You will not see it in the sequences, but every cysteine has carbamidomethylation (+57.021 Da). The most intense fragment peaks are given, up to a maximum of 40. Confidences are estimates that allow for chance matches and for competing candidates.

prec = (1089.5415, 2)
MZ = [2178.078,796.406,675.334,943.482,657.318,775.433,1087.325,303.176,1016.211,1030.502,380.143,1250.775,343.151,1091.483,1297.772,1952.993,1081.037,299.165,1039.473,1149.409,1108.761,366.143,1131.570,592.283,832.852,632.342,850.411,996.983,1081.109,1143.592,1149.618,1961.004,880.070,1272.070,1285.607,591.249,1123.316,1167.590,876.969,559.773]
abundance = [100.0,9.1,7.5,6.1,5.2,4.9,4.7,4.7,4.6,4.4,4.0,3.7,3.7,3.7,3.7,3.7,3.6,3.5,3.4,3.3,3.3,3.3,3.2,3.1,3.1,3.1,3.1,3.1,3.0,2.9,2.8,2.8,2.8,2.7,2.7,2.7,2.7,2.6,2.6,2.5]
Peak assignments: 303.176 [y2] | 796.406 [y6] | 1030.502 [y8] | 380.143 [b3] | 675.334 [b6-H2O] | 1081.037 [precursor-NH3++] | 2178.078 [precursor]
Candidate peptides:
1) TDYLTVDQLVSFLNEHQR	highly likely
Modified residues: none; Precursor error: -3.1 ppm; Intensity explained: 54%; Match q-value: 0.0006; Measured neutral mass: 2177.068 Da; Residues whose order the peaks leave open: T1-Y3, L4-V10, S11-F12, L13-H16, Q17-R18

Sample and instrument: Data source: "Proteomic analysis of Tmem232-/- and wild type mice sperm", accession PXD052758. Sample: Mus musculus. Sample conditions: material: sperm from caudal epididymis; time: 8 weeks old; multiplexed genotypes: Tmem232 knockout and wild type. Protein cleavage by trypsin. Run on timsTOF Pro. Charge deconvolution was applied to those fragments whose charge was readable.